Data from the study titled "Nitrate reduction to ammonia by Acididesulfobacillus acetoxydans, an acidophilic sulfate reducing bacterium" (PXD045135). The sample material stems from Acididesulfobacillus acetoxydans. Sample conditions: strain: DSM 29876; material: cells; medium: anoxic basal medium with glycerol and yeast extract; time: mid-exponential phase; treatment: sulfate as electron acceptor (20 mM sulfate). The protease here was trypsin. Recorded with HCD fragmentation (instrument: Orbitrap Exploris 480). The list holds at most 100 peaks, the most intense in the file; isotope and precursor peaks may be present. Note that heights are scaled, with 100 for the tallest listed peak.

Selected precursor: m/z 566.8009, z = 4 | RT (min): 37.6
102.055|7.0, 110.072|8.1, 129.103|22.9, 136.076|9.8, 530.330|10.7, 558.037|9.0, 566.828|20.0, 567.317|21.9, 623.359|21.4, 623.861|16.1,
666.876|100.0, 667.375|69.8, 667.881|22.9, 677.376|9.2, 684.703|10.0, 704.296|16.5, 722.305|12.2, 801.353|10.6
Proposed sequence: EGEKYDPLSGELIRFLNQR
Certainty: highly likely
Competing matches: none in contention
Chemical formula: C100H158N28O32
Mass error: +6.5 ppm
Explained intensity: 77%
Bond coverage: 5 of 18
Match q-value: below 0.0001
Protein match: glycerol-3-phosphate dehydrogenase (DEACI_1301, A0A8S0W2E3)
Organism: Acididesulfobacillus acetoxydans
Observed mass: 2263.174 Da
Order not fixed by the main ion series: E1-D6, P7-L8, G10-E11, L12-R14, F15-R19
Peak assignments:
102.055  a1
136.076  immonium Y
530.330  y8^2
623.359  y10^2
623.861  y10^2 13C
666.876  y11^2
667.375  y11^2 13C
667.881  y11^2 13C2
677.376  y5
704.296  b6-H2O
722.305  b6
801.353  b7-H2O